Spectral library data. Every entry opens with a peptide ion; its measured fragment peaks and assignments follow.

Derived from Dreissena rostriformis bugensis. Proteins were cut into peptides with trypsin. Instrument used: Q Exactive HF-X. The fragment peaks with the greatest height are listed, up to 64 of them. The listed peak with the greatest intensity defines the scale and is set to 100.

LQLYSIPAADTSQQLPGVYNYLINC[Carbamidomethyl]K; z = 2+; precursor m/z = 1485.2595
126.055 (9) | 136.076 (7) immonium Y | 138.055 (25) |
144.066 (7) | 168.065 (11) | 186.075 (8) |
204.087 (48) | 225.124 (7) b2-NH3 | 242.150 (86) b2 |
275.082 (7) internal-NC[Carbamidomethyl] | 277.154 (15) internal-LY | 296.197 (19) |
307.144 (23) y2 | 310.210 (11) | 311.170 (12) |
346.176 (26) internal-LYS-H2O | 355.160 (16) internal-PAAD | 355.235 (62) b3 |
364.188 (9) internal-LYS | 404.161 (8) y3-NH3 | 405.213 (15) internal-QLY |
407.227 (9) | 410.283 (8) | 421.185 (42) y3 |
423.301 (8) | 424.255 (70) | 442.267 (8) |
456.216 (9) | 457.210 (9) | 459.262 (12) |
474.237 (7) | 477.272 (8) internal-LYSI | 490.304 (7) a4 |
518.298 (11) b4 | 534.273 (23) y4 | 537.340 (45) |
554.264 (7) internal-YNYL | 570.292 (9) | 587.319 (26) b5-H2O |
605.328 (16) b5 | 647.356 (23) y5 | 655.384 (8) |
671.295 (10) | 700.404 (10) b6-H2O | 718.409 (12) b6 |
799.355 (23) | 807.402 (9) | 810.412 (16) y6 |
884.434 (7) | 894.430 (9) | 912.442 (29) |
920.477 (17) | 921.495 (7) | 924.455 (16) y7 |
925.472 (10) | 1025.522 (7) | 1087.527 (22) y8 |
1127.048 (12) | 1243.608 (8) y10 | 1323.637 (11) y11-NH3 |
1340.666 (97) y11 | 1341.668 (100) y11+i | 1343.660 (8) |
1453.734 (15) y12
Posterior probability: 98%

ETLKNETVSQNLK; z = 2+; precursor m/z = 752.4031
101.071 (5) immonium Q | 110.071 (5) | 129.102 (100) y1-H2O |
130.086 (9) y1-NH3 | 147.113 (21) y1 | 175.119 (6) |
185.092 (6) | 203.102 (5) a2 | 204.086 (4) |
213.087 (28) b2-H2O | 213.710 (5) | 216.098 (9) internal-SQ |
225.098 (4) | 231.097 (22) b2 | 242.186 (14) y2-H2O |
243.108 (4) internal-QN | 260.197 (14) y2 | 280.166 (5) |
326.172 (12) b3-H2O | 327.130 (4) | 330.140 (8) internal-SQN |
357.212 (9) y3-NH3 | 374.239 (17) y3 | 426.195 (6) |
485.277 (5) y4-NH3 | 502.295 (4) y4 | 551.272 (5) |
554.292 (4) | 568.304 (7) b5-H2O | 569.301 (6) |
572.307 (14) y5-NH3 | 580.816 (28) y10²⁺ | 586.315 (6) b5 |
589.330 (39) y5 | 637.353 (7) y11²⁺ | 637.854 (8) y11²⁺+i |
688.401 (15) y6 | 689.389 (4) | 698.338 (4) b6-NH3 |
715.359 (4) b6 | 734.380 (9) | 734.895 (11) |
743.402 (24) parent-H2O²⁺ | 743.904 (35) parent-H2O²⁺+i | 744.885 (4) |
789.445 (28) y7 | 798.404 (4) b7-H2O | 816.401 (4) b7 |
897.468 (5) b8-H2O | 898.457 (4) b8-NH3 | 900.478 (4) y8-H2O |
915.471 (6) b8 | 918.485 (27) y8 | 998.469 (4) |
1014.515 (6) y9-H2O | 1015.510 (12) y9-NH3 | 1016.494 (5) |
1032.529 (66) y9 | 1043.476 (5) | 1061.436 (4) |
1143.591 (5) y10-NH3 | 1160.626 (24) y10 | 1226.590 (4) b11-H2O |
1273.700 (5) y11
Posterior probability: 99%

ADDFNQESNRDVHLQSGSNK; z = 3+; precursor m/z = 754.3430
110.072 (86) immonium H | 120.081 (39) immonium F | 129.103 (99) y1-H2O |
130.087 (22) y1-NH3 | 141.066 (37) | 147.113 (30) y1 |
159.077 (31) a2 | 187.072 (50) b2 | 214.120 (25) |
225.100 (21) | 226.119 (31) | 235.108 (27) |
237.136 (17) internal-VH | 244.130 (17) y2-NH3 | 258.109 (24) internal-QE |
261.156 (19) y2 | 272.172 (16) | 285.157 (23) |
302.099 (100) b3 | 339.167 (17) | 348.189 (22) y3 |
403.163 (15) | 405.211 (14) y4 | 421.171 (23) |
424.221 (14) | 435.724 (43) y8²⁺ | 442.230 (22) |
453.209 (42) | 485.259 (36) y9²⁺ | 492.244 (44) y5 |
495.255 (14) | 524.279 (15) | 541.298 (18) |
542.266 (13) | 552.278 (57) | 570.287 (16) |
603.274 (40) y6-NH3 | 620.300 (36) y6 | 655.341 (18) |
692.335 (23) | 721.366 (32) y13²⁺ | 733.387 (68) y7 |
737.372 (16) | 745.343 (20) | 750.829 (17) |
764.822 (20) b13²⁺ | 776.873 (17) y14-H2O²⁺ | 777.377 (21) y14-NH3²⁺ |
785.876 (32) y14²⁺ | 786.391 (20) | 841.411 (21) y15-NH3²⁺ |
841.894 (20) | 849.912 (33) y15²⁺ | 850.401 (23) |
870.446 (28) y8 | 889.412 (15) | 898.422 (31) y16-NH3²⁺ |
906.935 (43) y16²⁺ | 907.431 (54) y16²⁺+i | 980.462 (24) y17²⁺ |
1023.448 (21) | 1037.978 (21) y18²⁺ | 1292.520 (35) b11 |
1391.581 (15) b12
Posterior probability: 99%

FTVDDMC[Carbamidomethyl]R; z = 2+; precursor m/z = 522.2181
101.071 (11) | 102.056 (6) | 104.053 (9) immonium M |
110.072 (18) | 115.087 (14) | 120.081 (53) immonium F |
129.102 (20) | 136.076 (64) | 140.143 (5) |
143.118 (6) | 145.097 (56) | 147.113 (8) |
157.097 (8) | 171.113 (5) | 173.092 (100) |
173.128 (12) | 175.119 (36) y1 | 176.107 (29) |
183.149 (6) | 185.092 (7) | 187.090 (6) |
187.108 (18) | 197.128 (6) | 199.181 (6) |
201.124 (12) | 207.113 (45) | 215.139 (11) |
221.129 (29) a2 | 227.138 (9) | 231.113 (14) b2-H2O |
235.109 (15) | 240.134 (6) | 242.150 (12) |
243.133 (9) | 248.162 (5) | 249.124 (12) b2 |
258.146 (7) | 269.187 (8) | 272.160 (18) |
294.170 (14) | 297.182 (5) | 312.178 (49) |
318.122 (7) y2-NH3 | 342.697 (64) | 355.236 (7) |
359.193 (6) | 466.190 (24) y3 | 490.282 (7) |
524.256 (16) | 581.217 (24) y4 | 587.333 (49) |
661.317 (8) | 667.361 (10) | 684.386 (88) |
690.392 (16) | 696.243 (36) y5 | 732.347 (13) |
771.417 (96) | 795.312 (44) y6 | 845.442 (8) |
860.449 (5) | 870.487 (40) | 896.356 (15) y7 |
973.486 (6)
Posterior probability: 99%

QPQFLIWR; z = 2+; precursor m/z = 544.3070
101.071 (18) a1 | 110.071 (14) | 120.081 (30) immonium F |
129.102 (16) | 136.075 (8) | 147.113 (12) |
157.134 (39) | 158.092 (7) y1-NH3 | 159.092 (16) immonium W |
173.129 (8) | 175.119 (51) y1 | 179.049 (10) |
180.113 (22) | 181.097 (19) | 183.149 (41) |
185.129 (23) | 185.165 (9) | 187.143 (8) |
191.082 (11) | 197.129 (11) | 199.181 (7) |
201.124 (26) | 208.108 (100) b2-H2O | 209.091 (28) b2-NH3 |
211.144 (19) | 213.087 (7) | 215.138 (7) |
226.120 (10) b2 | 229.119 (9) | 231.113 (12) |
233.165 (10) internal-FL-CO | 234.146 (7) | 248.140 (7) |
261.158 (8) internal-FL | 298.098 (7) | 301.565 (9) |
307.144 (9) | 324.228 (8) | 336.166 (8) b3-H2O |
337.151 (98) b3-NH3 | 344.170 (20) y2-NH3 | 361.198 (54) y2 |
410.587 (9) | 422.744 (14) | 450.217 (16) |
456.226 (14) | 474.283 (68) y3 | 484.218 (22) b4-NH3 |
533.288 (9) | 535.301 (84) parent-H2O²⁺ | 563.305 (12) |
587.366 (67) y4 | 596.321 (8) b5-H2O | 664.328 (13) |
709.402 (11) b6-H2O | 734.432 (54) y5 | 777.404 (24) |
778.421 (8) | 791.415 (20) | 845.470 (32) y6-NH3 |
862.493 (81) y6 | 876.434 (9) | 890.492 (8) |
904.495 (21)
Posterior probability: 99%